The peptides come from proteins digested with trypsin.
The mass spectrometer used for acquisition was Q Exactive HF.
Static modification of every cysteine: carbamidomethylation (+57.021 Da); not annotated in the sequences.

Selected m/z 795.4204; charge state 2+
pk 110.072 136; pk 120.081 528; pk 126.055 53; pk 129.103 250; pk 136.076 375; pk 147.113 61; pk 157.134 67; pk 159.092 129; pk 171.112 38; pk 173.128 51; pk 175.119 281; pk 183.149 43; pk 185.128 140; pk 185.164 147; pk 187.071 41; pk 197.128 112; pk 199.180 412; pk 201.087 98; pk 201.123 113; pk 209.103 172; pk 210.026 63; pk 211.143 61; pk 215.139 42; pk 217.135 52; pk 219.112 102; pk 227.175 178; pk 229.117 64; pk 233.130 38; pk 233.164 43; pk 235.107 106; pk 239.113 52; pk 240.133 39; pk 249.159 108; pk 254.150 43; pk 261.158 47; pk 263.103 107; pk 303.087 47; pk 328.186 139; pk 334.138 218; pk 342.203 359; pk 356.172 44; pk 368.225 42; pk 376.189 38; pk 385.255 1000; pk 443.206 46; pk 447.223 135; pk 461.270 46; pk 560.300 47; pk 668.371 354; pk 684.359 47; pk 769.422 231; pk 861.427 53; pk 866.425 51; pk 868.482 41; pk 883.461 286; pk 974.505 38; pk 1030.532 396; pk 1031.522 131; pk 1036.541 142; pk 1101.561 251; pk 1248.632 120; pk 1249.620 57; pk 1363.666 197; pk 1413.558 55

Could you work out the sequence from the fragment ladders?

For precursor m/z 795.4204 and charge 2+: neutral mass 1588.826 Da.

With water plus a proton (19.018) as the starting point, the y ladder from the C-terminus reads:
y1 175.119: +156.101 = R
y3 385.255: +210.136 = possibly L/I + P (order not shown)
y ion 668.371: +283.116 = possibly P + W (order not shown)
y ion 769.422: +101.051 = T
y ion 883.461: +114.039 = N
y ion 1030.532: +147.071 = F
y ion 1101.561: +71.029 = A
y ion 1248.632: +147.071 = F
y ion 1363.666: +115.034 = D
Subtracting the last y ion from MH+: 226.17 = possibly L/I + L/I

From the N-terminus, the b series, with one proton (1.007) as its origin:
b2 227.175: +226.168 = possibly L/I + L/I
b3 342.203: +115.028 = D
b5 560.300: +218.097 = possibly A + F (order not shown)

From these steps alone: [226.168 Da]DFAFNT[283.116 Da][210.136 Da]R.

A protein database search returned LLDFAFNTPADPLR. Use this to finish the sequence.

The gap of 226.168 is LL, calculated 226.168.
The gap of 283.116 is PAD, calculated 283.117.
The gap of 210.136 is PL, calculated 210.137.
Its calculated mass is 1588.825 Da, and the precursor gives 1588.826.

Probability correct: 99%
Peak labels: {"385.255": "y3", "120.081": "immonium F", "199.180": "a2", "1030.532": "y9", "342.203": "b3", "668.371": "y6", "883.461": "y8", "175.119": "y1", "1101.561": "y10", "769.422": "y7", "334.138": "internal-DFA", "1363.666": "y12", "227.175": "b2", "447.223": "internal-LDFA", "1248.632": "y11", "201.123": "internal-LD-28", "263.103": "internal-DF", "235.107": "internal-DF-28", "219.112": "internal-FA", "229.117": "internal-LD", "211.143": "internal-PL", "866.425": "y8-17", "560.300": "b5", "183.149": "internal-PL-28", "368.225": "y3-17", "187.071": "internal-AD", "376.189": "internal-LDF"}